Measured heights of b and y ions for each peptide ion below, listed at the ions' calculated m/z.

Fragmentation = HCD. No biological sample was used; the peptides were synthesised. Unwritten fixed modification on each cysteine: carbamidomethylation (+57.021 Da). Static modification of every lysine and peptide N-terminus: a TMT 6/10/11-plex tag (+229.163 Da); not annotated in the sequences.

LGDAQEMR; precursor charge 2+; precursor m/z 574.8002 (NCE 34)
175.119   4099 [y1], 306.159   10000 [y2], 343.254   1899 [b1]
400.276   500 [b2], 435.202   200 [y3], 515.303   8398 [b3]
563.261   300 [y4], 586.340   2100 [b4], 634.298   8301 [y5]
714.398   3101 [b5], 749.325   400 [y6], 806.346   2600 [y7]
843.441   6802 [b6], 974.481   1400 [b7]

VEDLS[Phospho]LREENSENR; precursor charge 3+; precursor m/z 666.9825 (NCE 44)
175.119   10000 [y1], 289.162   5801 [y2], 329.239   2300 [b1]
418.204   300 [y3], 458.281   2900 [b2], 505.237   900 [y4]
517.237   200 [y8++], 573.308   8501 [b3], 573.779   400 [y9++]
619.279   1200 [y5], 686.392   900 [b4], 748.322   1400 [y6]
877.365   1400 [y7]

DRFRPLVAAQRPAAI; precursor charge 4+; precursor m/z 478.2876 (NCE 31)
132.102   2600 [y1], 203.139   1100 [y2], 251.153   600 [b2++]
268.827   100 [b4+++], 338.873   700 [b6+++], 345.197   1000 [b1]
363.716   200 [y7++], 371.229   600 [y4], 371.896   1400 [b7+++]
395.575   2100 [b8+++], 399.235   200 [y8++], 402.738   600 [b4++]
419.254   1801 [b9+++], 461.940   600 [b10+++], 505.311   100 [y10++]
507.806   400 [b6++], 513.974   1801 [b11+++], 522.651   1200 [y14+++]
527.330   800 [y5], 546.325   200 [b12+++], 557.340   800 [b7++]
570.004   3701 [b13+++], 592.859   900 [b8++], 593.683   10000 [b14+++]
628.377   400 [b9++], 655.389   1200 [y6], 692.407   100 [b10++]
705.422   400 [y13++], 726.426   1200 [y7], 797.463   900 [y8]
896.531   200 [y9]

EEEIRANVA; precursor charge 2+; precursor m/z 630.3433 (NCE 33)
189.123   1200 [y2], 303.166   200 [y3], 359.213   2800 [b1]
374.203   200 [y4], 443.745   4500 [b5++], 479.264   900 [b6++]
488.255   2900 [b2], 530.305   500 [y5], 536.285   4399 [b7++]
585.819   5801 [b8++], 617.298   10000 [b3], 643.389   8999 [y6]
730.382   1899 [b4], 772.431   1400 [y7], 901.474   1400 [y8]

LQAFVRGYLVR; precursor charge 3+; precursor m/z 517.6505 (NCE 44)
175.119   10000 [y1], 274.187   800 [y2], 343.254   2300 [b1]
382.232   200 [y6++], 387.271   900 [y3], 431.767   300 [y7++]
471.313   4600 [b2], 472.798   900 [b6++], 501.308   1500 [b7++]
505.301   400 [y8++], 540.819   500 [y9++], 542.350   6299 [b3]
550.335   700 [y4], 582.840   4099 [b8++], 604.849   1400 [y10++]
607.356   3999 [y5], 639.382   2200 [b9++], 688.916   800 [b10++]
689.418   3201 [b4], 788.487   500 [b5], 1164.673   100 [b8]

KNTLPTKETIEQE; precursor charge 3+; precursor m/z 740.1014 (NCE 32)
148.060   1100 [y1], 276.119   1000 [y2], 294.218   700 [b1++]
351.239   1000 [b2++], 401.763   8398 [b3++], 405.162   300 [y3]
458.305   10000 [b4++], 506.831   300 [b5++], 557.355   500 [b6++]
587.428   500 [b1], 652.351   500 [y9++], 701.471   400 [b2]
708.893   100 [y10++], 735.984   800 [b7++], 800.505   1100 [b8++]
802.519   800 [b3], 851.029   2300 [b9++], 907.571   1100 [b10++]
915.603   1600 [b4], 972.093   1899 [b11++], 1036.122   200 [b12++]
1105.594   300 [y7], 1206.641   300 [y8], 1303.694   2700 [y9]
1416.778   200 [y10]

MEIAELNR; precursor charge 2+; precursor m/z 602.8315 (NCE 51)
175.119   4600 [y1], 289.162   600 [y2], 361.211   3101 [b1]
402.246   1000 [y3], 490.253   10000 [b2], 531.289   200 [y4]
603.337   3999 [b3], 674.374   2200 [b4], 715.410   300 [y6]
803.417   500 [b5], 844.452   100 [y7]